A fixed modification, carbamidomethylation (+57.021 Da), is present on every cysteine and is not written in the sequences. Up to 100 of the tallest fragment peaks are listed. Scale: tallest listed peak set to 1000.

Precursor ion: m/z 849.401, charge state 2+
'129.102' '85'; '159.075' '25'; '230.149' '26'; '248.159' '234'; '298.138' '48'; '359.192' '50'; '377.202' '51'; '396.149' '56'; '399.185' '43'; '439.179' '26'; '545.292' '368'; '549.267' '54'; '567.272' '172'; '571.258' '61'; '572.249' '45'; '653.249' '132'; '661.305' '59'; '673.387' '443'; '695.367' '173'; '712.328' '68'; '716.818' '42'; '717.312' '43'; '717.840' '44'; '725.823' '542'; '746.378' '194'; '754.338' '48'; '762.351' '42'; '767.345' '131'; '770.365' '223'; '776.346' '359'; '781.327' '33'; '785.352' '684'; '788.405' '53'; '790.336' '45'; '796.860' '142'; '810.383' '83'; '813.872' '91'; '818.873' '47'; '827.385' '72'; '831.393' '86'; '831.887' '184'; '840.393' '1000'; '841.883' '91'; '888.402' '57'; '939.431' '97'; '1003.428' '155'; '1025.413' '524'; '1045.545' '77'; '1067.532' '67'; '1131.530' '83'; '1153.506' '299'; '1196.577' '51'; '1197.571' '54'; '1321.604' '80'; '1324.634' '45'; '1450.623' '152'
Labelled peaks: y2 248.159 | y3 377.202 | y5 545.292 | y6 673.387 | y8 939.431 | y9 1067.532 | y10 1196.577 | y11 1324.634 | y13++ 770.365 | y14++ 813.872 | b2 159.075 | b8 888.402 | b9 1025.413 | b10 1153.506 | b12 1321.604 | b12++ 661.305 | b13 1450.623 | b13++ 725.823 | b14++ 776.346 | y1-H2O 129.102 | y2-H2O 230.149 | y3-H2O 359.192 | y12-H2O++ 717.840 | b13-H2O++ 716.818 | b13-NH3++ 717.312 | b14-H2O++ 767.345 | precursor-H2O++ 840.393 | int PAE 298.138 | int PAET 399.185 | y10 isotope 1197.571
Interpretation: ASSQQEKEDKPAETK with a sodium ion in place of a proton (+21.982 Da); the site is not settled
Confidence: 90%
Observed mass: 1696.787 Da

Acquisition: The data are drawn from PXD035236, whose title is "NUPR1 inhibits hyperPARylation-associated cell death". The sample was prepared from Homo sapiens. Conditions of this sample: strain: MiaPaCa-2; material: cell lysate immunoprecipitate; genotype: GFP-NUPR1 overexpression; treatment: control (complete DMEM); time: 24 h; extract: anti-GFP immunoprecipitation (GFP-Trap). Cleavage enzyme: trypsin. Spectra were acquired by HCD fragmentation; the instrument was Q Exactive Plus.